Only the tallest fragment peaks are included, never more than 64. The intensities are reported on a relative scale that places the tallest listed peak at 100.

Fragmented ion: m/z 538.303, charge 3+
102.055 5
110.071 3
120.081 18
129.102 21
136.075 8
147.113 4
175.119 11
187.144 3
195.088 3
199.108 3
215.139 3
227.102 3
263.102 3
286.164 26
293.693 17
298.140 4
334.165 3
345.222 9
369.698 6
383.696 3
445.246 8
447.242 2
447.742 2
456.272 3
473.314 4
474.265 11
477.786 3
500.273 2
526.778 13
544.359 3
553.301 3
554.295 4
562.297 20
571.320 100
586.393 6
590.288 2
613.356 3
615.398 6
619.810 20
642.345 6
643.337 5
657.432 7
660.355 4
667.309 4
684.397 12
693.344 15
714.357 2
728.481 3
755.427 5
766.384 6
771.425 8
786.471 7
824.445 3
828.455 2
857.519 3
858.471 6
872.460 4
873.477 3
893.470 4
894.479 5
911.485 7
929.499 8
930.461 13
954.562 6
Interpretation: IKEEIAASSLPEAVR - almost certain
PTMs: none
Theoretical neutral mass: 1611.8832 Da
Explained intensity: 46%
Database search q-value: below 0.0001
From protein: Uncharacterized protein (Amuc_1409, B2UKV9)
Neutral mass: 1611.887 Da
Order not shown by the fragments: I1-E4, A13-V14
Assignments:
102.055 5 Imm-E
110.071 3 ?
120.081 18 ?
129.102 21 ?
136.075 8 ?
147.113 4 ?
175.119 11 y1
187.144 3 ?
195.088 3 ?
199.108 3 int(PE-CO)
215.139 3 ?
227.102 3 int(PE)
263.102 3 ?
286.164 26 y5²⁺
293.693 17 ?
298.140 4 int(PEA)
334.165 3 ?
345.222 9 y3
369.698 6 b7-NH3²⁺
383.696 3 ?
445.246 8 ?
447.242 2 ?
447.742 2 ?
456.272 3 ?
473.314 4 ?
474.265 11 y4
477.786 3 ?
500.273 2 b4
526.778 13 ?
544.359 3 ?
553.301 3 y5-H2O
554.295 4 y5-NH3
562.297 20 ?
571.320 100 y5
586.393 6 ?
590.288 2 ?
613.356 3 b5
615.398 6 ?
619.810 20 ?
642.345 6 ?
643.337 5 ?
657.432 7 ?
660.355 4 ?
667.309 4 ?
684.397 12 b6
693.344 15 ?
714.357 2 ?
728.481 3 ?
755.427 5 b7
766.384 6 ?
771.425 8 y7
786.471 7 ?
824.445 3 b8-H2O
828.455 2 ?
857.519 3 ?
858.471 6 y8
872.460 4 ?
873.477 3 ?
893.470 4 ?
894.479 5 ?
911.485 7 b9-H2O
929.499 8 b9
930.461 13 ?
954.562 6 ?
Likely co-fragmented peptide: LTDKTTPAEALQVVK, charge 3, m/z 538.64; its peaks: y1 147.113, b2 215.139, y5 586.393, y6 657.432, b6 660.355, y7 786.471, y9 954.562

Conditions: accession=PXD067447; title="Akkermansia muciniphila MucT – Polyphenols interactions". Origin (species): Akkermansia muciniphila ATCC BAA-835. The proteins were cleaved with trypsin. Run on Orbitrap Exploris 480, fragmented with HCD.